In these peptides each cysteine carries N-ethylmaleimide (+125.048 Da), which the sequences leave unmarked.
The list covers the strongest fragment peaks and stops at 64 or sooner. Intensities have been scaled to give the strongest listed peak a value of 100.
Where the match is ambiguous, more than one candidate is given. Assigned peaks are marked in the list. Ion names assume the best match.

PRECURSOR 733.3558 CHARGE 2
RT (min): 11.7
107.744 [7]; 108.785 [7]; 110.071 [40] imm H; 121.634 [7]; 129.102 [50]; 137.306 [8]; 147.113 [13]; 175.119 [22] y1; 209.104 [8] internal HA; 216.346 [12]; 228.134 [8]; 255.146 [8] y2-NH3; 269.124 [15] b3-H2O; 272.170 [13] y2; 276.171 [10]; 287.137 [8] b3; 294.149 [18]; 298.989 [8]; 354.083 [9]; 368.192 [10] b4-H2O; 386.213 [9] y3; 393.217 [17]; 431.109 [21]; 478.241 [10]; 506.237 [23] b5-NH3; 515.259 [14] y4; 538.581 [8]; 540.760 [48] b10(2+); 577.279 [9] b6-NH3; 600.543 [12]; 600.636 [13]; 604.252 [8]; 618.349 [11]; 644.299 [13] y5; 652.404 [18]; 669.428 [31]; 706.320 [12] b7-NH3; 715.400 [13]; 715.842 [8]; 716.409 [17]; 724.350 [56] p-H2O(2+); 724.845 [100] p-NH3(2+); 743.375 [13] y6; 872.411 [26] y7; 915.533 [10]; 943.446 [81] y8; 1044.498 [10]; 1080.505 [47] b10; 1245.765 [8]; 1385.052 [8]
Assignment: QGTVHAEVEENPR
P(correct): 0.99
Theoretical neutral mass: 1464.6957 Da; Bonds covered: 9 of 12; Protein: Mitochondrial import inner membrane translocase subunit Tim21 (Timm21, Q5U2X7); Species: Rattus norvegicus; Stretches of unproven order: Q1-T3, V4-H5

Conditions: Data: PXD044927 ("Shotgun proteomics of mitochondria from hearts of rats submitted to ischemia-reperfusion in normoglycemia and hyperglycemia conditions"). Taxon: Rattus norvegicus. Experimental condition: material: cardiac mitochondria; treatment: ex vivo ischemia-reperfusion; medium: hyperglycemic Krebs-Henseleit buffer. Proteins were subjected to digestion with trypsin. Acquisition was done on Q Exactive HF.